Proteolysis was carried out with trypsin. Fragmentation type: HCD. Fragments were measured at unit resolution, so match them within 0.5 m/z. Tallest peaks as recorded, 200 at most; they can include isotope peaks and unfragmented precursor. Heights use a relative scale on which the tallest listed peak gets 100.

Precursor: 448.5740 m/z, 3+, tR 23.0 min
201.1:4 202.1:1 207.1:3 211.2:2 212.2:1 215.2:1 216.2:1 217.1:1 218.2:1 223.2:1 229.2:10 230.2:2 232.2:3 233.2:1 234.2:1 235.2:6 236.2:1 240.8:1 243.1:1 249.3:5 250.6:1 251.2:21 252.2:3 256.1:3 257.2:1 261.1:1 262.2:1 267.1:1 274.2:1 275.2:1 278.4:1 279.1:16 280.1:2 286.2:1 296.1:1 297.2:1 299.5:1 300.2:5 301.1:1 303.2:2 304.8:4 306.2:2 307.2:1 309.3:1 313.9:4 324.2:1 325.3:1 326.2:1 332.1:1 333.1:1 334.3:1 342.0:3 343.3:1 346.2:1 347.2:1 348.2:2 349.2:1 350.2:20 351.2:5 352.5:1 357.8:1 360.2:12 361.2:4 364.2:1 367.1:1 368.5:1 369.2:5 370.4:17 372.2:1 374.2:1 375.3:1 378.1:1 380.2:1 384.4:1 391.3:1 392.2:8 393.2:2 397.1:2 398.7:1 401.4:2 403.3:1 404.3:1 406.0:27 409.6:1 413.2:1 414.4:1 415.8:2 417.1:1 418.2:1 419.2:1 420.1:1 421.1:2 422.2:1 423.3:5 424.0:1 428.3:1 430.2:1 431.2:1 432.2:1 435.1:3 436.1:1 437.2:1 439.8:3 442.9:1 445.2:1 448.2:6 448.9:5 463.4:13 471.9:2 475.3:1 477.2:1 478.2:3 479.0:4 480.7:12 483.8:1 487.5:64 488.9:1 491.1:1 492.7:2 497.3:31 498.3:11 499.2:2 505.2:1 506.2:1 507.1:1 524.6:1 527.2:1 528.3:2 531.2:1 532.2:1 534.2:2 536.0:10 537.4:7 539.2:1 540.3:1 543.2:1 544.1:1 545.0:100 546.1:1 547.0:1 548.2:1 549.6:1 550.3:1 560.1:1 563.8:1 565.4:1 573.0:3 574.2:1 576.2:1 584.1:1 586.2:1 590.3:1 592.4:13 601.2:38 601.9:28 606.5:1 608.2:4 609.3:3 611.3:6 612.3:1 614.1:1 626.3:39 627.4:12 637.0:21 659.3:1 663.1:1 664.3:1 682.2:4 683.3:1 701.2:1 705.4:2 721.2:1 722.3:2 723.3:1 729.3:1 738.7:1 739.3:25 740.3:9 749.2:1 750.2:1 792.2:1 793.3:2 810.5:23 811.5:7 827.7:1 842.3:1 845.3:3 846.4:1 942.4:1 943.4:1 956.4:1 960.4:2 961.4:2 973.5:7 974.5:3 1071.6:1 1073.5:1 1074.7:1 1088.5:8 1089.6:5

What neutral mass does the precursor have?
1342.700 Da, which is the difference m/z − 1.00728 multiplied by 3.

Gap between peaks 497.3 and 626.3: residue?
Here the gap is 129.0, a match for glutamate (E) with its residue mass of 129.0.

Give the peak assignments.
y3 +GRK: 360.2
y4 +H: 497.3
y5 +E: 626.3
y6 +I: 739.3
y6++: 370.4
y7 +A: 810.5
y7++: 406.0
y8 +Y: 973.5
y8++: 487.5
y9 +D: 1088.5
y9++: 545.0
y10++ +I: 601.2
y11++ +A: 637.0
b3 +AAI: 256.1
b9++: 492.7
y10-H2O++: 592.4
y3 13C: 361.2
y4 13C: 498.3
y5 13C: 627.4
y6 13C: 740.3
y7 13C: 811.5
y8 13C: 974.5
y9 13C: 1089.6

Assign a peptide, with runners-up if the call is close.
AAIDYAIEHGRK
Confidence in the match: near certain

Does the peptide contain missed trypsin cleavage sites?
1 skipped, after R11.

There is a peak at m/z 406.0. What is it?
Peak m/z 406.0 -> y7++: the last 7 residues (AIEHGRK), charge 2+.